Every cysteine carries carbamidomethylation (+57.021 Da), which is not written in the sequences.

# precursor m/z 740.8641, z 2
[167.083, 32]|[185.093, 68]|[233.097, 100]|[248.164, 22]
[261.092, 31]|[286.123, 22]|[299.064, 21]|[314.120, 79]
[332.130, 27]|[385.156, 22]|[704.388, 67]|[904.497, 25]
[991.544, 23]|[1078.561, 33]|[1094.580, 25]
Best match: EMAASSTVVEDITK
Confidence: 0.99
Other contenders: none close
Modified residues: none
Error: +0.7 ppm
Intensity explained: 72%
Cleavages seen: 7 of 13
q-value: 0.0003
Protein: A-kinase anchor protein 12 (Akap12, Q9WTQ5)
Protein positions: 105-118
Observed mass: 1479.714 Da
Order not fixed by the main ion series: E1-M2, T7-V8, V9-I12, T13-K14
Ions assigned: y_2 +TK 248.164, y_6 704.388, y_8 +TV 904.497, y_9 +S 991.544, y_10 +S 1078.561, b_2 +EM 261.092, b_3 +A 332.130, b_3-H2O 314.120, b_4-H2O 385.156, a_2 233.097

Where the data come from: The sample under study is from Mus musculus. Experimental condition: strain: mouse embryonic fibroblasts, K-Ras G12V; material: cells; extract: Hsc70 co-immunoprecipitation. Protein digestion was performed with trypsin. The experiment used Q Exactive as its mass spectrometer.